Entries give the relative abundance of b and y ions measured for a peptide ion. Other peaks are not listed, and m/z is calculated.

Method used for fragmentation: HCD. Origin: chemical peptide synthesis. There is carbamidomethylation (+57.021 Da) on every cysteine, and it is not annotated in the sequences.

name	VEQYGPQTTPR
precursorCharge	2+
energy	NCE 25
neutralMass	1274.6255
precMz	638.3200
(229.118,0.38) b2
(272.172,0.22) y2
(350.193,0.07) y6^2
(357.177,0.61) b3
(373.219,0.20) y3
(378.704,0.05) y7^2
(460.235,0.08) y8^2
(474.267,0.18) y4
(520.240,0.13) b4
(524.265,0.45) y9^2
(577.262,0.13) b5
(588.786,0.08) y10^2
(699.378,0.45) y6
(756.400,1.00) y7
(919.463,0.87) y8
(1047.522,0.33) y9
(1176.564,0.05) y10
END

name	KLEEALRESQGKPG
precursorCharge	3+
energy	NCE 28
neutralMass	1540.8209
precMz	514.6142
(173.092,0.94) y2
(242.186,0.05) b2
(301.187,0.01) y3
(358.208,0.01) y4
(371.229,0.02) b3
(420.751,0.02) b7^2
(485.272,0.01) b8^2
(486.267,0.03) y5
(500.271,0.04) b4
(521.786,0.08) y10^2
(528.788,0.02) b9^2
(571.309,0.02) b5
(586.307,0.11) y11^2
(592.817,0.08) b10^2
(621.328,0.16) b11^2
(650.828,0.58) y12^2
(685.375,1.00) b12^2
(707.370,0.72) y13^2
(1184.627,0.01) b10
(1241.648,0.07) b11
END

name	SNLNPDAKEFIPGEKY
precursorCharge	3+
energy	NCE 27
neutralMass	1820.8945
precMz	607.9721
(182.081,0.02) y1
(202.082,0.49) b2
(297.150,0.32) y5^2
(310.176,0.08) y2
(315.166,0.15) b3
(353.692,0.02) y6^2
(429.209,0.07) b4
(439.219,0.01) y3
(485.235,0.02) b9^2
(496.240,0.06) y4
(526.262,0.01) b5
(555.795,0.02) y9^2
(558.770,0.03) b10^2
(593.293,1.00) y5
(615.312,0.02) b11^2
(648.827,0.05) y11^2
(697.354,0.90) y12^2
(706.377,0.07) y6
(712.326,0.02) b7
(754.375,0.46) y13^2
(810.917,0.48) y14^2
(840.421,0.01) b8
(853.445,0.03) y7
(867.938,0.02) y15^2
(969.464,0.05) b9
(982.488,0.06) y8
(1110.583,0.02) y9
(1116.532,0.14) b10
(1181.620,0.02) y10
(1229.616,0.05) b11
(1393.700,0.02) y12
END

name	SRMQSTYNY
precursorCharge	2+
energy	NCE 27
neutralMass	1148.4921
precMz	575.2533
(182.081,0.43) y1
(244.140,0.04) b2
(296.124,0.43) y2
(346.163,0.03) b6^2
(375.181,0.05) b3
(427.695,0.03) b7^2
(459.187,0.06) y3
(484.716,0.08) b8^2
(503.239,0.26) b4
(590.271,0.18) b5
(691.319,0.62) b6
(854.383,1.00) b7
(968.425,0.75) b8
END

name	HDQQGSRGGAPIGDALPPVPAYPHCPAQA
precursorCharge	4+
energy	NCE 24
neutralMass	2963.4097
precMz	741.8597
(218.114,0.02) y2
(253.093,0.01) b2
(364.504,0.01) b11^3
(386.203,0.03) y4
(402.199,0.01) b12^3
(421.206,0.01) b13^3
(459.548,0.02) b14^3
(472.208,0.01) y8^2
(483.227,0.03) b15^3
(497.726,0.03) b10^2
(509.210,0.01) b4
(520.922,0.02) b16^3
(546.234,0.01) y5
(553.273,0.03) b17^3
(556.253,0.16) y10^2
(585.624,0.01) b18^3
(602.794,0.04) b12^2
(605.787,0.01) y11^2
(631.305,0.01) b13^2
(654.314,0.01) y12^2
(683.293,0.01) y6
(688.819,0.17) b14^2
(702.840,0.71) y13^2
(724.337,0.60) b15^2
(759.382,0.01) y14^2
(780.346,0.05) y7
(780.879,1.00) b16^2
(794.901,0.01) y15^2
(809.365,0.01) b7
(829.406,0.01) b17^2
(877.932,0.01) b18^2
(916.442,0.01) b27^3
(923.408,0.01) b9
(927.466,0.12) b19^2
(943.409,0.02) y8
(994.445,0.01) b10
(1011.511,0.01) b21^2
(1014.446,0.01) y9
(1093.043,0.01) b22^2
(1111.499,0.17) y10
(1210.567,0.01) y11
(1307.620,0.05) y12
(1376.630,0.01) b14
(1404.673,0.05) y13
(1447.667,0.01) b15
(1560.751,0.03) b16
END

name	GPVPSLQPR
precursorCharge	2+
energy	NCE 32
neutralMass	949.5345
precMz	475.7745
(155.081,0.53) b2
(175.119,0.02) y1
(254.150,0.08) b3
(272.172,0.04) y2
(349.203,0.29) y6^2
(400.230,0.03) y3
(513.314,0.06) y4
(600.346,0.14) y5
(679.377,0.02) b7
(697.399,1.00) y6
(796.468,0.05) y7
END

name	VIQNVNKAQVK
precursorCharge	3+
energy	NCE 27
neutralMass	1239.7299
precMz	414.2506
(147.113,0.14) y1
(213.160,0.19) b2
(246.181,0.11) y2
(374.240,0.05) y3
(393.745,0.03) y7^2
(398.737,0.04) b7^2
(445.277,0.15) y4
(450.767,0.14) y8^2
(455.261,0.05) b4
(514.796,0.97) y9^2
(554.330,0.07) b5
(571.338,1.00) y10^2
(573.372,0.08) y5
(687.415,0.21) y6
(786.483,0.13) y7
(900.526,0.22) y8
(995.563,0.04) b9
END

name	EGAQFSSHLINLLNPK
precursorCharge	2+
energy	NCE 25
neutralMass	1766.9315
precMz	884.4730
(147.113,0.04) y1
(187.071,0.02) b2
(244.166,1.00) y2
(258.108,0.02) b3
(358.208,0.44) y3
(386.167,0.12) b4
(471.293,0.12) y4
(531.327,0.01) y9^2
(533.235,0.10) b5
(574.843,0.01) y10^2
(584.377,0.08) y5
(592.788,0.07) b11^2
(618.359,0.03) y11^2
(620.267,0.05) b6
(649.330,0.08) b12^2
(691.893,0.14) y12^2
(698.420,0.25) y6
(705.872,0.03) b13^2
(707.299,0.02) b7
(755.922,0.17) y13^2
(762.894,0.05) b14^2
(791.441,0.12) y14^2
(811.420,0.01) b15^2
(811.504,0.24) y7
(819.952,0.21) y15^2
(844.358,0.12) b8
(924.588,0.18) y8
(957.442,0.18) b9
(1061.647,0.18) y9
(1070.526,0.19) b10
(1148.679,0.18) y10
(1184.569,0.07) b11
(1235.711,0.32) y11
(1297.654,0.11) b12
(1382.779,0.18) y12
(1410.738,0.27) b13
(1510.838,0.01) y13
(1524.781,0.46) b14
END

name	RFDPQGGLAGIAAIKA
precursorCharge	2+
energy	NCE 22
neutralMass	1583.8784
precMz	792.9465
(218.150,0.37) y2
(304.177,0.02) b2
(331.234,0.10) y3
(402.271,0.08) y4
(419.204,1.00) b3
(473.308,0.09) y5
(500.254,0.04) b10^2
(556.796,0.15) b11^2
(592.315,0.46) b12^2
(627.833,0.64) b13^2
(643.414,0.03) y7
(644.315,0.02) b5
(684.375,0.31) b14^2
(748.423,0.12) b15^2
(871.442,0.04) b8
(941.578,0.02) y11
(942.479,0.04) b9
(999.501,0.06) b10
(1112.585,0.09) b11
(1166.689,0.55) y13
(1183.622,0.08) b12
(1254.659,0.22) b13
(1367.743,0.34) b14
END

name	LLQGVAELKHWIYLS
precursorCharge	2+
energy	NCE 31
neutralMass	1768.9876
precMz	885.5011
(110.071,0.09) immonium H
(219.134,0.25) y2
(227.175,0.80) b2
(355.234,0.61) b3
(382.197,0.25) y3
(412.255,0.53) b4
(495.281,0.03) y4
(511.324,0.33) b5
(545.324,0.17) b10^2
(582.361,0.15) b6
(630.343,0.04) y10^2
(638.364,1.00) b11^2
(694.906,0.87) b12^2
(708.388,0.17) y12^2
(711.404,0.47) b7
(772.417,0.33) y13^2
(776.438,0.88) b13^2
(818.420,0.40) y6
(824.488,0.20) b8
(828.959,0.16) y14^2
(832.980,0.59) b14^2
(946.515,0.24) y7
(1059.599,0.21) y8
(1089.641,0.07) b10
(1188.641,0.22) y9
(1259.678,0.71) y10
(1275.721,0.32) b11
(1358.747,0.12) y11
(1388.805,0.39) b12
(1415.768,0.43) y12
(1543.827,0.03) y13
END

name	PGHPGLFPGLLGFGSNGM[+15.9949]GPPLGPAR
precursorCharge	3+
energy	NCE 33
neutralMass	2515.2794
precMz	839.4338
(155.081,0.31) b2
(175.119,0.44) y1
(292.140,0.30) b3
(343.209,0.20) y3
(354.214,0.40) y7^2
(400.230,1.00) y4
(430.724,0.14) b9^2
(487.266,0.25) b10^2
(559.299,0.48) b6
(572.319,0.21) b12^2
(610.367,0.35) y6
(613.801,0.11) y13^2
(645.853,0.60) b13^2
(706.367,0.73) b7
(707.420,0.57) y7
(764.441,0.94) y8
(803.412,0.18) b17^2
(803.420,0.18) b8
(860.441,0.47) b9
(911.477,0.19) y9
(968.498,0.26) y10
(973.525,0.56) b10
(1082.541,0.19) y11
(1086.609,0.28) b11
(1226.595,0.20) y13
(1290.699,0.48) b13
END

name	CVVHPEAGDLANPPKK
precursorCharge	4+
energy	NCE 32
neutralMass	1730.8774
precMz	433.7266
(147.113,0.20) y1
(235.160,0.16) y4^2
(260.106,0.11) b2
(275.208,0.08) y2
(292.182,0.03) y5^2
(359.175,0.04) b3
(361.668,0.04) b6^2
(372.261,0.31) y3
(397.187,0.04) b7^2
(425.697,0.05) b8^2
(469.313,1.00) y4
(483.211,0.52) b9^2
(496.234,0.23) b4
(539.753,0.02) b10^2
(583.356,0.19) y5
(618.833,0.07) y12^2
(722.329,0.04) b6
(793.366,0.03) b7
(850.388,0.03) b8
(965.415,0.73) b9
(1010.563,0.03) y10
(1078.499,0.09) b10
(1149.536,0.03) b11
END

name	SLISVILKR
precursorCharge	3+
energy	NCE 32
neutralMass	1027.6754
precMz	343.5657
(175.119,0.69) y1
(201.123,0.29) b2
(303.214,0.12) y2
(358.245,0.16) y6^2
(416.298,0.54) y3
(529.382,0.77) y4
(628.450,0.51) y5
(715.482,1.00) y6
END